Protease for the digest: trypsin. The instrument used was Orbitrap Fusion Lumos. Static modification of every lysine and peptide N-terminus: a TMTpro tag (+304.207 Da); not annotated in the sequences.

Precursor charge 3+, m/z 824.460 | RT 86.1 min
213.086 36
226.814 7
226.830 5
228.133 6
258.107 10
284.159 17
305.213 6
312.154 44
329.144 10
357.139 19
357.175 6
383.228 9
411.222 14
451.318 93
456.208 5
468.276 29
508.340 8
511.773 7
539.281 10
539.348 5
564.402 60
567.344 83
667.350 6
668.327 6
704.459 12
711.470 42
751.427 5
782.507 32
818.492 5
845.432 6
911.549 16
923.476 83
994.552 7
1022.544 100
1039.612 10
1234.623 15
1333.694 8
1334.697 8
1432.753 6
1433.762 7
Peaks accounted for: int(PD) at 213.086, int(VQ) at 228.133, int(QE) at 258.107, int(VPS) at 284.159, tag ion at 305.213, int(DVP) at 312.154, int(QEA) at 329.144, int(PSGD) at 357.139, int(VQE) at 357.175, int(VPDV) at 411.222, y1 at 451.318, int(PSGDV) at 456.208, b1 at 468.276, int(PDVVQ) at 539.281, a2 at 539.348, y2 at 564.402, b2 at 567.344, int(PDVVQE) at 668.327, y3 at 711.470, b4 at 751.427, y4 at 782.507, y5 at 911.549, b6 at 923.476, a7 at 994.552, b7 at 1022.544, y6 at 1039.612, b9 at 1234.623, b10 at 1333.694, b10+i at 1334.697, b11 at 1432.753, b11+i at 1433.762
Top hit: YVPSGDVPDVVQEAFIK
Confidence: almost certain
Mods: only the fixed ones
Calculated mass: 2470.3605 Da
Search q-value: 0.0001
Observed mass: 2470.358 Da
Residues whose order the peaks leave open: P3-S4, G5-D6, P8-D9